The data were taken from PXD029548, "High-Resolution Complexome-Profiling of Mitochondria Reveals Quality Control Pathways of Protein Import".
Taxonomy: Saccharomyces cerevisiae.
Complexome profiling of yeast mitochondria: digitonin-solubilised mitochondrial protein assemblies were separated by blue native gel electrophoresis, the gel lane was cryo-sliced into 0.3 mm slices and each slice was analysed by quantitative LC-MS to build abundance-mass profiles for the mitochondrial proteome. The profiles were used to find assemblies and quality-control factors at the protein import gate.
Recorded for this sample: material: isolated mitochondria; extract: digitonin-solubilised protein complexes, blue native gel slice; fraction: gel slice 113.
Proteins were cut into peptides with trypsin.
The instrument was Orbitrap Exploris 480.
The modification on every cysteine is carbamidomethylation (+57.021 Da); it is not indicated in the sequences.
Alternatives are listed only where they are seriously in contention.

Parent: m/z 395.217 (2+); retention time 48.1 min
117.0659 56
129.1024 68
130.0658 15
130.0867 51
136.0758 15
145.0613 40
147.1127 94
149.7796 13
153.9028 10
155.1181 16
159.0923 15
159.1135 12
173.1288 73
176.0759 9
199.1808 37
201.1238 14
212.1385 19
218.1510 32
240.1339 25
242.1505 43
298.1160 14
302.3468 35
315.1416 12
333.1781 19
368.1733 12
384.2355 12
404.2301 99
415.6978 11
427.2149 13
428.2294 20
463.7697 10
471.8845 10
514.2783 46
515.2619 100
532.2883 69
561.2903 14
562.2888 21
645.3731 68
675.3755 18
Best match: GSLQWAK (very high)
PTMs: none | Chemical formula: C36H56N10O10 | Theoretical neutral mass: 788.4181 Da | Explained intensity: 67% | Bonds covered: 5 of 6
Annotated peaks:
ion	m/z
y1	147.1127
y2	218.1510
y3	404.2301
y4	532.2883
y5	645.3731
b2	145.0613
y1-H2O	129.1024
y1-NH3	130.0867
y2-NH3	201.1238
y4-H2O	514.2783
y4-NH3	515.2619
b3-H2O	240.1339
a2	117.0659
internal-LQ	242.1505
internal-LQW	428.2294
Imm-W	159.0923